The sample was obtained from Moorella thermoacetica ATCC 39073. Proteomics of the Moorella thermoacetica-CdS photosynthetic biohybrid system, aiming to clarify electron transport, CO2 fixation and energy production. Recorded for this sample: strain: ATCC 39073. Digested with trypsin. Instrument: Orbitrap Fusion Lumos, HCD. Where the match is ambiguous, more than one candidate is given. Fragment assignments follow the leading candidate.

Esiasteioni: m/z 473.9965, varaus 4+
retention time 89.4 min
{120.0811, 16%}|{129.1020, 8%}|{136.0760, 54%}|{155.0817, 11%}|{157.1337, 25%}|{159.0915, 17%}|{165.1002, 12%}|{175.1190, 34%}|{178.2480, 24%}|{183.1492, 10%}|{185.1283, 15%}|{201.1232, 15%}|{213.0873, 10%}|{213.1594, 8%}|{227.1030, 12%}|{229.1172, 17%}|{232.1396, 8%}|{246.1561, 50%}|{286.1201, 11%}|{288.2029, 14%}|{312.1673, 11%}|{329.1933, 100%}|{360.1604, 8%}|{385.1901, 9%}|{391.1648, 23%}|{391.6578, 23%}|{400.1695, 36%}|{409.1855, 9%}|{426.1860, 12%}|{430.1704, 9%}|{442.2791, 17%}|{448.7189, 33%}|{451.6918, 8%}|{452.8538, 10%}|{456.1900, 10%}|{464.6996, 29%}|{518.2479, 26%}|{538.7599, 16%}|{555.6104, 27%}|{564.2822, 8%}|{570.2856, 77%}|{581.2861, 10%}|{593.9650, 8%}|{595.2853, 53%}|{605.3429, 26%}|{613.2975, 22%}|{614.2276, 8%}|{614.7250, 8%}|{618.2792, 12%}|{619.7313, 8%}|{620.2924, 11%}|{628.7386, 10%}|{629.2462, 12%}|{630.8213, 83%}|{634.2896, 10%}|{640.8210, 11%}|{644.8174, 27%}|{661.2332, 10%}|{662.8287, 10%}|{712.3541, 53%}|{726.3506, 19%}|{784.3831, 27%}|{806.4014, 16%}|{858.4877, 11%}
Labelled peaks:
* 136.08 = immonium Y
* 157.13 = a2
* 165.10 = y3++
* 175.12 = y1
* 185.13 = b2
* 232.14 = y2
* 286.12 = internal PGM
* 312.17 = y3-NH3
* 329.19 = y3
* 385.19 = internal PGMV
* 442.28 = y4
* 605.34 = y5
* 613.30 = y11++
* 662.83 = y12++
* 712.35 = y13++
* 806.40 = y15++
* 858.49 = y8
Rank 1: LAPGMVVTVEPGVYLPGR plus a calcium ion in place of two protons (+37.947 Da), site not determined
P(correct): 0.90
Measured neutral mass: 1891.957 Da